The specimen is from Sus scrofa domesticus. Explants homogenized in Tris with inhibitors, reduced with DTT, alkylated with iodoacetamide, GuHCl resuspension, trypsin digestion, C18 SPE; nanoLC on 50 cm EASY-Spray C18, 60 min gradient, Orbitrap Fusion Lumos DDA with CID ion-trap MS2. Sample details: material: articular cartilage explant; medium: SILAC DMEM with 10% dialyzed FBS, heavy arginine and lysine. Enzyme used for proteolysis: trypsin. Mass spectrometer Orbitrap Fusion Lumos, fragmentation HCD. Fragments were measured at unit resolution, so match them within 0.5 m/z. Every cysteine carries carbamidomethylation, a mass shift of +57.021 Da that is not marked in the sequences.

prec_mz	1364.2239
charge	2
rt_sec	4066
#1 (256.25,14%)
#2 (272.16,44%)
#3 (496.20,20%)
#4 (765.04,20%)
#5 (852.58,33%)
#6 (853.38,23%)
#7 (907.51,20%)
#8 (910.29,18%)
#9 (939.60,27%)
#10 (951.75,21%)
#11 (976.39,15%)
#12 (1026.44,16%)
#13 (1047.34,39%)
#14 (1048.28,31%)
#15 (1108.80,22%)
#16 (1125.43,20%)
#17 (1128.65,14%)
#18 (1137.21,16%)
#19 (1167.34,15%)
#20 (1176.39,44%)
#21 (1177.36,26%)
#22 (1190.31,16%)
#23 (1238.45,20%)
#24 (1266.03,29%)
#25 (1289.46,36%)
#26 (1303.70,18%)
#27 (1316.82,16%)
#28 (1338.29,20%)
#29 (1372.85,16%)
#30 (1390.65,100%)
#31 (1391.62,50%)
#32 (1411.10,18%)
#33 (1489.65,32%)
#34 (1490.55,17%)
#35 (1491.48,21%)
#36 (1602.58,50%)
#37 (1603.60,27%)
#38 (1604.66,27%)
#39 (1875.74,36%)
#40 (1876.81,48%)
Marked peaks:
ion	m/z
y2 +PR	272.16
y10	976.39
y11 +A	1047.34
y12 +E	1176.39
y13 +I	1289.46
y14 +T	1390.65
y15 +V	1489.65
y16 +L	1602.58
y19 +SSV	1875.74
b9	852.58
b10 +S	939.60
b11 +S	1026.44
b12 +V	1125.43
b13 +L	1238.45
y11 iso1	1048.28
y12 iso1	1177.36
y14 iso1	1391.62
y15 iso1	1490.55
y16 iso1	1603.60
y19 iso1	1876.81
Match: VVLGSGPLESSVLVTIEASDSGTGSIPR
Confidence: highly likely, 90%
PTMs: none; Precursor mass error: -0.2 ppm; Backbone bonds with an ion: 11 of 27; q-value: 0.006; Neutral mass: 2726.433 Da